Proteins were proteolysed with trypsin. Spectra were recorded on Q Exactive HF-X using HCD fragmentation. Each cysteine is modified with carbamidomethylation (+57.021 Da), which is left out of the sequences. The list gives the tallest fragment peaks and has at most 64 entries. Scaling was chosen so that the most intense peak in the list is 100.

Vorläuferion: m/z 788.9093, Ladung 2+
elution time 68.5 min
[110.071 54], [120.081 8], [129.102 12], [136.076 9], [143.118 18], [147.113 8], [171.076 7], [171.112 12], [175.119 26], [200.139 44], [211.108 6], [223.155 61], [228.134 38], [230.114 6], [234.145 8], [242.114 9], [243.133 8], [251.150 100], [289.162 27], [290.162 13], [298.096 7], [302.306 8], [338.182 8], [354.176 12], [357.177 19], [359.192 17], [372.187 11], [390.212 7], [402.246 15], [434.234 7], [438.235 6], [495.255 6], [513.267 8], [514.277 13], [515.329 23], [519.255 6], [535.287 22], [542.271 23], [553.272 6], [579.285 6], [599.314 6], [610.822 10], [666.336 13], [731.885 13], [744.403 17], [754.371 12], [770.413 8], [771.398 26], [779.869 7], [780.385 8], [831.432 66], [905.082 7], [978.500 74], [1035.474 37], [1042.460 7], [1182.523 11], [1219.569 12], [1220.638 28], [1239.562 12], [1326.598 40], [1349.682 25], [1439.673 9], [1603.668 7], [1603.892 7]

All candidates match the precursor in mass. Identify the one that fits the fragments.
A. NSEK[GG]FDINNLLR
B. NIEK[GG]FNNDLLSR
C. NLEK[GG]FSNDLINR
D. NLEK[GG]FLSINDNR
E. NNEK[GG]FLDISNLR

(C)
Matched b and y ions: 3 for A, 11 for B, 14 for C, 11 for D and 4 for E.

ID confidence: secure
Assigned peaks: {"F immonium": 120.081, "y1+": 175.119, "a2+": 200.139, "b2-NH3+": 211.108, "b2+": 228.134, "int. LE": 243.133, "y2+": 289.162, "int. EK[GG]-H2O": 354.176, "b3+": 357.177, "int. EK[GG]": 372.187, "int. K[GG]F": 390.212, "y3+": 402.246, "y4+": 515.329, "int. EK[GG]F": 519.255, "b9-H2O++": 579.285, "b4+": 599.314, "y9++": 610.822, "y10-H2O++": 666.336, "y11++": 731.885, "y6+": 744.403, "y7+": 831.432, "y8+": 978.500, "y9+": 1220.638, "y10+": 1349.682}